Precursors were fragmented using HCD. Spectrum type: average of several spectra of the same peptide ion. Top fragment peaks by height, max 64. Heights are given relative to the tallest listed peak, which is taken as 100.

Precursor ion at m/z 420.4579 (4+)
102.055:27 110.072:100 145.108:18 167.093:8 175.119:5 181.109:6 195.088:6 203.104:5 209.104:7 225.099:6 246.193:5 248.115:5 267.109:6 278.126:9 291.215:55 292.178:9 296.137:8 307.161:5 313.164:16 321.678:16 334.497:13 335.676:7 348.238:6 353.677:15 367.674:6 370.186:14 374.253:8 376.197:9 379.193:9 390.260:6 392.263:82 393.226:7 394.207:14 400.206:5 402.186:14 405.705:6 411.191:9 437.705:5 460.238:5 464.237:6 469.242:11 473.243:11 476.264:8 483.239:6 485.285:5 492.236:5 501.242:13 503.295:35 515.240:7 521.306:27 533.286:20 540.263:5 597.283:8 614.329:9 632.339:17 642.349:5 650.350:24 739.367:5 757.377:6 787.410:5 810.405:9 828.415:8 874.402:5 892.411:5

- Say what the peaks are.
  291.215: y1 +K[iTRAQ4plex] | 392.263: y2 +T | 521.306: y3 +E | 650.350: y4 +E | 787.410: y5 +H | 394.207: y5++ | 473.243: y7++ +SA | 292.178: b1 +[iTRAQ4plex]-F | 393.226: b2 +T | 540.263: b3 +M[Oxidation] | 597.283: b4 +G | 367.674: b5++ +H | 411.191: b6++ +S | 892.411: b7 +A | 515.240: b8++ +H | 374.253: y2-H2O | 503.295: y3-H2O | 632.339: y4-H2O | 464.237: y7-H2O++ | 476.264: b3-CH4SO | 533.286: b4-CH4SO | 757.377: b6-CH4SO | 402.186: b6-H2O++ | 828.415: b7-CH4SO | 874.402: b7-H2O | 437.705: b7-H2O++ | 167.093: int(GH-CO) | 181.109: int(AH-CO) | 195.088: int(GH) | 209.104: int(AH) | 225.099: int(HS) | 267.109: int(HE) | 278.126: int(HSA-H2O) | 296.137: int(HSA) | 102.055: immonium E | 110.072: immonium H | 145.108: tag ion

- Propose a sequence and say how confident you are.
  [iTRAQ4plex]-FTM[Oxidation]GHSAHEETK[iTRAQ4plex]
Confidence in the match: very high, 99%

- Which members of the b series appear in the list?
  b1, b2, b3, b4, b5, b6, b7 and b8.